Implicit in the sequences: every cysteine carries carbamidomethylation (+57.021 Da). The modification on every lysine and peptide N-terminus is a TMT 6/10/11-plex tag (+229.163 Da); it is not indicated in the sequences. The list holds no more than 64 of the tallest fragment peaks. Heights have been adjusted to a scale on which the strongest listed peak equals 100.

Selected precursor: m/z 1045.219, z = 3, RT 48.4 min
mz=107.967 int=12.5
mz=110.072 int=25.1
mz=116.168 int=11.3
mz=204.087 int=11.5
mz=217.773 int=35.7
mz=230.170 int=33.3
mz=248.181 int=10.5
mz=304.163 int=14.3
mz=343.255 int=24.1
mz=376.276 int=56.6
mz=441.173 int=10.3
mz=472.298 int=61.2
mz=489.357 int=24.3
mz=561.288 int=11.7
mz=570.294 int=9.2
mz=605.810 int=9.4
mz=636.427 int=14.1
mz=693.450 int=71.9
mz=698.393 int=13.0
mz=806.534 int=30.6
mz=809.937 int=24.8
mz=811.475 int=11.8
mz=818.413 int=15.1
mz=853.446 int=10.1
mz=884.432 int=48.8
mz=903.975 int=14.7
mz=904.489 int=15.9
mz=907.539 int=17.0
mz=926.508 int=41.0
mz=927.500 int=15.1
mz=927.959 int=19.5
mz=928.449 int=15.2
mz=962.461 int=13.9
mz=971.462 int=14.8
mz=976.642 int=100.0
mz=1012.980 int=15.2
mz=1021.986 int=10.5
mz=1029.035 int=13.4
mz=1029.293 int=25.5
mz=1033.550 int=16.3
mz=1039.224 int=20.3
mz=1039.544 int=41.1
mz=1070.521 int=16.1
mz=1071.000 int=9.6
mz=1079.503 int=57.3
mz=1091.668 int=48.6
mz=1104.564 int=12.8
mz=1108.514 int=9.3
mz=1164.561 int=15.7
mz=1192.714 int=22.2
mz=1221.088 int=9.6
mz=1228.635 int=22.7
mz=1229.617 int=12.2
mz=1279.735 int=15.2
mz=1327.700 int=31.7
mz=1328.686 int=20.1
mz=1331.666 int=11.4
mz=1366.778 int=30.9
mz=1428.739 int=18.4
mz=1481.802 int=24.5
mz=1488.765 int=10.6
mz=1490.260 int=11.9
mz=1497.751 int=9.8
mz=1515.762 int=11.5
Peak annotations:
376.276,y1 +K
489.357,y2 +I
636.427,y3 +F
693.450,y4 +G
806.534,y5 +I
976.642,y7 +GL
1091.668,y8 +N(deam)
1192.714,y9 +T
1279.735,y10 +S
1366.778,y11 +S
1481.802,y12 +D
809.937,y13^2 +H
853.446,y14^2 +S
903.975,y15^2 +T
1104.564,y20^2
1331.666,y24^2
343.255,b1 +I
472.298,b2 +E
698.393,b4 +PE
811.475,b5 +L
926.508,b6 +D
1228.635,b10
1327.700,b11 +V
1428.739,b12 +T
1515.762,b13 +S
884.432,b15^2 +HD
927.959,b16^2 +S
971.462,b17^2 +S
1021.986,b18^2 +T
1079.503,b19^2 +N(deam)
1164.561,b21^2 +GL
1221.088,b22^2 +I
1497.751,b13-18
962.461,b17-18^2
1012.980,b18-18^2
1071.000,b19-17^2
1039.224,p-18^3
1039.544,p-17^3
441.173,int TSHD
110.072,Imm-H
230.170,cleaved tag
Proposed peptide: IEPELDGSSAVTSHDSSTN(deam)GLIGFIK (prob. 99%)
Formula: C131[13C]8H223N31[15N]2O48
Bond coverage: 20 of 25

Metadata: The sample is from Rattus norvegicus. The sample: material: adenohypophysis; multiplexed conditions: negative control and GnRH (gonadorelin) treated. Peptides were produced with trypsin as the protease. The instrument in this experiment was Q Exactive HF; ions were fragmented by HCD.